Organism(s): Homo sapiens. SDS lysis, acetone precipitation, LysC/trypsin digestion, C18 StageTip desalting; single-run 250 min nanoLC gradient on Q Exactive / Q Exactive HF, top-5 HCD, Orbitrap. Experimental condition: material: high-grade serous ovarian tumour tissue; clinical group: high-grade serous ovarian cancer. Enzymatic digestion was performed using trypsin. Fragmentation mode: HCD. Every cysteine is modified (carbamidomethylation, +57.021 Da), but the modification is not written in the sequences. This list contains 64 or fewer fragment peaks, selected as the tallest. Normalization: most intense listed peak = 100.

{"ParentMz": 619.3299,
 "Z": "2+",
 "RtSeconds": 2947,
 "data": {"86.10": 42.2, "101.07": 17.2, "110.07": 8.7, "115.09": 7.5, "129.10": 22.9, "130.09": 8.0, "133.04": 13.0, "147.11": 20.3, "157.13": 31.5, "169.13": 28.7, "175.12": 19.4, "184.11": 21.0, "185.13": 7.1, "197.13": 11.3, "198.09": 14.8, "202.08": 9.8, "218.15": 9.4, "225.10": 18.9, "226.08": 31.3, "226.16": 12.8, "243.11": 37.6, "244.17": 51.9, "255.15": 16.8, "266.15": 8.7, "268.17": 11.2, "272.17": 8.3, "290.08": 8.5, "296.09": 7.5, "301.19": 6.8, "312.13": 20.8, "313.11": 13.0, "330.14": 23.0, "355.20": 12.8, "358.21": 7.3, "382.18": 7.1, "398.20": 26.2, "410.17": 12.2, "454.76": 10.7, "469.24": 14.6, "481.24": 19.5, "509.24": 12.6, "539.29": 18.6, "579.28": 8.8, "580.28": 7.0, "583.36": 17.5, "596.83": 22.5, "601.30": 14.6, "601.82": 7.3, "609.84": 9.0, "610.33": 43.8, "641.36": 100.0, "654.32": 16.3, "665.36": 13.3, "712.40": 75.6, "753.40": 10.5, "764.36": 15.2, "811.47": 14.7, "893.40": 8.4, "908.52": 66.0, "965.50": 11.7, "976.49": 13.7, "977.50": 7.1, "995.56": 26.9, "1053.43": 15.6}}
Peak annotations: 147.11 is y1, 244.17 is y2, 641.36 is y6, 712.40 is y7, 811.47 is y8, 908.52 is y9, 454.76 is y9 2+, 995.56 is y10, 243.11 is b2, 330.14 is b3, 129.10 is y1-H2O, 130.09 is y1-NH3, 226.16 is y2-H2O, 355.20 is y3-NH3, 225.10 is b2-H2O, 226.08 is b2-NH3, 312.13 is b3-H2O, 313.11 is b3-NH3, 410.17 is b4-NH3, 509.24 is b5-NH3, 579.28 is b6-H2O, 580.28 is b6-NH3, 976.49 is b10-H2O, 101.07 is a1, 610.33 is precursor-H2O 2+, 169.13 is internal PV-CO, 197.13 is internal PV, 202.08 is internal NS, 268.17 is internal PVA, 398.20 is internal NSPV
Likeliest peptide: QNSPVAPTAQPK, probability 0.99
Formula: C53H88N16O18; Calculated monoisotopic mass: 1236.6463 Da; Error: -0.8 ppm; Bond coverage: 7 of 11; From protein: Coiled-coil and C2 domain-containing protein 1A (CC2D1A, Q6P1N0); Organism: Homo sapiens; Measured neutral mass: 1236.645 Da